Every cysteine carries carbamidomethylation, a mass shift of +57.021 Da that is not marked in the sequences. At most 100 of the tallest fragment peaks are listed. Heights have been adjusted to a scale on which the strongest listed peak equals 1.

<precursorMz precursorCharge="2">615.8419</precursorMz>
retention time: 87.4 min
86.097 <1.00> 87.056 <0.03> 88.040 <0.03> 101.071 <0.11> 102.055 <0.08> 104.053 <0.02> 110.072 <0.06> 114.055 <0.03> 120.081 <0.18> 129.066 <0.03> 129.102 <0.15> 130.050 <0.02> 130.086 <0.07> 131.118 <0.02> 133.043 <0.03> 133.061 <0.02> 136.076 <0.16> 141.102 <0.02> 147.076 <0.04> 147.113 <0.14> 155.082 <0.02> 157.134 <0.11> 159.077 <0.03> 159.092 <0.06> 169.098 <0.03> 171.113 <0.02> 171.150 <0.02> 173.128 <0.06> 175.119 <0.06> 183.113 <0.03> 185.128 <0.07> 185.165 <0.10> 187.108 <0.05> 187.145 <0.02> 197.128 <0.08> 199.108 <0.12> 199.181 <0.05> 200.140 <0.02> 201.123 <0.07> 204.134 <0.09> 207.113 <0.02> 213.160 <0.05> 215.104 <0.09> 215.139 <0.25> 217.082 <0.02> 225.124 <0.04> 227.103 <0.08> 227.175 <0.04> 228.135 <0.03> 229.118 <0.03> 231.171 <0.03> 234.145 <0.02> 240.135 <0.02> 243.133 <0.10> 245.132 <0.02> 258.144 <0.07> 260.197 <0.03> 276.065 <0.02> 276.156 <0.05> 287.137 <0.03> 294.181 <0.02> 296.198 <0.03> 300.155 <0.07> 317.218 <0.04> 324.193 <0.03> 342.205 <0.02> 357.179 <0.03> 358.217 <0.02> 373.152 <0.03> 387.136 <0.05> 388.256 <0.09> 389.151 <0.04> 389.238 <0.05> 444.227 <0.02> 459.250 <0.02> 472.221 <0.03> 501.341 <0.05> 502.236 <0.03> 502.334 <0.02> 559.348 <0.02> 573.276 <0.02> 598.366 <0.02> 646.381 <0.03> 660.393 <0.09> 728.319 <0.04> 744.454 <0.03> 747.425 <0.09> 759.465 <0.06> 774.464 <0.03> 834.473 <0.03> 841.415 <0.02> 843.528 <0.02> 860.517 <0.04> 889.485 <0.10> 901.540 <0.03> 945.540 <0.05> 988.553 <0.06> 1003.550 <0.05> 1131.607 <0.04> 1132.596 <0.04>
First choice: EIVDCLIALGK
Confidence: confident
Modifications: only the fixed ones; Molecular formula: C54H95N13O17S; Calculated mass: 1229.6690 Da; Precursor error: +0.2 ppm; Explained intensity: 42%; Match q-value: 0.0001; Protein match: WD40 repeat protein (GL50803_0016709, A8BGS8); Residues: 1442-1452; Taxon: Giardia intestinalis; Observed mass: 1229.669 Da; Order not shown by the fragments: E1-I2, C5-L6
Ion assignments: y1 = 147.113, y2 = 204.134, y3 = 317.218, y4 = 388.256, y5 = 501.341, y7 = 774.464, y8 = 889.485, y9 = 988.553, b2 = 243.133, b3 = 342.205, y1-H2O = 129.102, y1-NH3 = 130.086, y2-NH3 = 187.108, b2-H2O = 225.124, b3-H2O = 324.193, a1 = 102.055, a2 = 215.139, internal-DCL = 389.151, internal-DCLI = 502.236, imm(L/I) = 86.097, imm(D) = 88.040, imm(C(cam)) = 133.043

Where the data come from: The sample comes from Giardia lamblia ATCC 50803. The sample: material: trophozoite cells; medium: TYI-S-33; strain: WB-C6; genotype: parental, metronidazole sensitive. Proteins were digested with trypsin. Precursors were fragmented using HCD; instrument: Q Exactive Plus.